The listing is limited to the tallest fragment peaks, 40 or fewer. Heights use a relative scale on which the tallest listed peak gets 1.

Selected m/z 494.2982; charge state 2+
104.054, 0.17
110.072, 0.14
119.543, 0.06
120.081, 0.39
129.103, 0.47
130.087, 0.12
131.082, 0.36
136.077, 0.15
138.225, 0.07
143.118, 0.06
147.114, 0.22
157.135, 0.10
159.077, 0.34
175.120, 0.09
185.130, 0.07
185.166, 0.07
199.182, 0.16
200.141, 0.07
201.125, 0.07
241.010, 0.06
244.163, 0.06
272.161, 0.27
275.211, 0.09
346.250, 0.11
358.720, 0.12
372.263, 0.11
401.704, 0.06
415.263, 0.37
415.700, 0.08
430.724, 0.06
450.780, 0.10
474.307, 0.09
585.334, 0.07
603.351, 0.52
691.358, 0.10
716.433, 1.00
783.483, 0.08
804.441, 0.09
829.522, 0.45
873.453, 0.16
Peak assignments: 147.114 is y1, 275.211 is y2, 346.250 is y3, 474.307 is y4, 603.351 is y5, 716.433 is y6, 358.720 is y6 2+, 829.522 is y7, 415.263 is y7 2+, 450.780 is y8 2+, 159.077 is b2, 272.161 is b3, 129.103 is y1-H2O, 130.087 is y1-NH3, 585.334 is y5-H2O, 131.082 is a2, 244.163 is a3, 157.135 is internal-AI-CO, 185.130 is internal-AI, 200.141 is internal-AK
Sequence: SAIIEQAKK, probability 99%
Modified residues: none | Calculated monoisotopic mass: 986.5760 Da | Precursor mass error: +5.9 ppm | Explained intensity: 69% | Cleavages seen: 8 of 8 | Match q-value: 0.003 | Protein match: Hydroxylamine reductase (hcp, A0A8S0W699) | Cleavage: one end was not made by the enzyme | Order not fixed by the main ion series: none

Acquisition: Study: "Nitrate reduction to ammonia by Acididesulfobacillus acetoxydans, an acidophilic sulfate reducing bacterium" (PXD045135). Sample origin: Acididesulfobacillus acetoxydans. Conditions of this sample: strain: DSM 29876; material: cells; medium: anoxic basal medium with glycerol and yeast extract; time: mid-exponential phase; treatment: nitrate as electron acceptor (20 mM nitrate). Enzyme used for proteolysis: trypsin. Fragment spectra were generated by HCD and measured on Orbitrap Exploris 480.